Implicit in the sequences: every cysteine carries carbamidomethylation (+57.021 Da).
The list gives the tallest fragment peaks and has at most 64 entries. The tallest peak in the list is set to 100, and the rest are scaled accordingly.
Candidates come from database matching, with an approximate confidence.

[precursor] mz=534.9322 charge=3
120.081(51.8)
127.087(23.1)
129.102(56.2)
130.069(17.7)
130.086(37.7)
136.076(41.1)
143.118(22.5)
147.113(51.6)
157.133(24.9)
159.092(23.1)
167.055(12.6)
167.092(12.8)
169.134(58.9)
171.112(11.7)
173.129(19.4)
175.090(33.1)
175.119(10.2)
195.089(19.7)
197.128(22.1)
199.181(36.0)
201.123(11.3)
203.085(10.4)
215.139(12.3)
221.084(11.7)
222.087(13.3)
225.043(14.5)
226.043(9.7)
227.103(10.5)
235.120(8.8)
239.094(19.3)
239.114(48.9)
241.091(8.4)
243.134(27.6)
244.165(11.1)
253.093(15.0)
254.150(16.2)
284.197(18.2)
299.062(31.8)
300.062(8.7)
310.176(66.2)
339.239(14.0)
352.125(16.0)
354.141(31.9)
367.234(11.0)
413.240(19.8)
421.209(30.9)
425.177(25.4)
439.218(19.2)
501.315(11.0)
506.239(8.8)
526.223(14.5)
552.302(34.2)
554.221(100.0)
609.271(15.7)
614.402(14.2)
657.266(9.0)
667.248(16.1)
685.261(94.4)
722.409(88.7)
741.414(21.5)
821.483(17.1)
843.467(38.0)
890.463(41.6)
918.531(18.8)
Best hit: THDAEMPVGIIEYK (confidence 99%)
Mods: none | Calculated monoisotopic mass: 1601.7759 Da | Error: -0.7 ppm | Intensity explained: 62% | Bond coverage: 11 of 13 | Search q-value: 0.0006 | Precursor neutral mass: 1601.775 Da | Residues whose order the peaks leave open: T1-H2, G9-I10
Identified fragments:
b5 554.221
b6 685.261
y6 722.409
y2 310.176
int. PV-28 169.134
y1-18 129.102
y1 147.113
b2 239.114
imm(Y) 136.076
y1-17 130.086
y4 552.302
b3 354.141
y3-18 421.209
int. IE 243.134
b4 425.177
int. GI-28 143.118
int. PV 197.128
int. GIIE 413.240
y3 439.218
y8 918.531
int. GII 284.197
y7 821.483
int. PVG 254.150
b6-18 667.248
int. HD 253.093
a5 526.223
int. IE-28 215.139
int. GI 171.112
int. PVGI 367.234
a6 657.266

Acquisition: Cleaved with trypsin. The fragmentation method was HCD, and the measurements were made on Q Exactive.